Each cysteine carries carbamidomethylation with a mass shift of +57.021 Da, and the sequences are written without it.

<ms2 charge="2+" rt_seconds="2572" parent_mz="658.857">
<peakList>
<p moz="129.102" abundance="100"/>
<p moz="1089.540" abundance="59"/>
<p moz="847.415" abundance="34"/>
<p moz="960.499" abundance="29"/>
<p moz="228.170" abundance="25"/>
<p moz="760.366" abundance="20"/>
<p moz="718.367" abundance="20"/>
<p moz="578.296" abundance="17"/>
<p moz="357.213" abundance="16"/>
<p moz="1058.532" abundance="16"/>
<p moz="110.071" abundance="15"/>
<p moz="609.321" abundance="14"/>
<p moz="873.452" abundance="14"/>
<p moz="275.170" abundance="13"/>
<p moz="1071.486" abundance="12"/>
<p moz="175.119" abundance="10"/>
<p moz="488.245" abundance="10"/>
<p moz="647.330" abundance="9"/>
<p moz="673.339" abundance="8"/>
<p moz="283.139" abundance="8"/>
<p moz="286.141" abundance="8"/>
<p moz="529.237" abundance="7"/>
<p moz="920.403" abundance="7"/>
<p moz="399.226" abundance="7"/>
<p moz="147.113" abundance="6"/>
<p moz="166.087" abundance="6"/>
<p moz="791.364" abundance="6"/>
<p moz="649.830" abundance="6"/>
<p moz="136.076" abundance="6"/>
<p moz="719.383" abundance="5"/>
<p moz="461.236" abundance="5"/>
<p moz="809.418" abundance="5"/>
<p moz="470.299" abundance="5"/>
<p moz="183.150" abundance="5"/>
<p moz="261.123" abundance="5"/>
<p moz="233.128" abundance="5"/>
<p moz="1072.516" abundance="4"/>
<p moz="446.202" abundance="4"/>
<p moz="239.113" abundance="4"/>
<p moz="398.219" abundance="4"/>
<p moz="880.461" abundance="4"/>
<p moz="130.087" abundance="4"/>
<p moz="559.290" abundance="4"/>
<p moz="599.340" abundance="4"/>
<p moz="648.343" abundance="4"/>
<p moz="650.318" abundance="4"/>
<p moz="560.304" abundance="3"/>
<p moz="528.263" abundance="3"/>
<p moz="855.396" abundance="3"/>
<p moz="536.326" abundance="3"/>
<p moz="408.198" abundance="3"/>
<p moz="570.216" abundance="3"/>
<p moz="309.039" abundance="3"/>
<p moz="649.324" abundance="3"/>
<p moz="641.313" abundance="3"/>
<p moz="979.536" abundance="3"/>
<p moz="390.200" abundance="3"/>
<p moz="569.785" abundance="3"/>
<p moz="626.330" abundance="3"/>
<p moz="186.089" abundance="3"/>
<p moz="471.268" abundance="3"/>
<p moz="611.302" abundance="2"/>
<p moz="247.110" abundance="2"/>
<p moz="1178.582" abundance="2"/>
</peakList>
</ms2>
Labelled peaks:
ion	m/z
y1-H2O	129.102
y11	1089.540
y9	847.415
y10	960.499
b2	228.170
y8	718.367
b3	357.213
y12^2	609.321
y3	275.170
y7	647.330
VAD internal	286.141
y1	147.113
y5	461.236
b4	470.299
y11-NH3	1072.516
y1-NH3	130.087
b5	599.340
y6	560.304
y4	390.200
Proposed peptides:
  VKEIEASVADGAK [0.99]
Modified residues: none; Chemical formula: C56H97N15O21; Matched intensity: 57%; Cleavages seen: 11 of 12; Observed mass: 1315.699 Da

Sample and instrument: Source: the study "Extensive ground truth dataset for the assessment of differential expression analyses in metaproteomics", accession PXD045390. Proteins were cut into peptides with trypsin. The peptide ions were fragmented by HCD; the mass spectrometer was Orbitrap Exploris 480.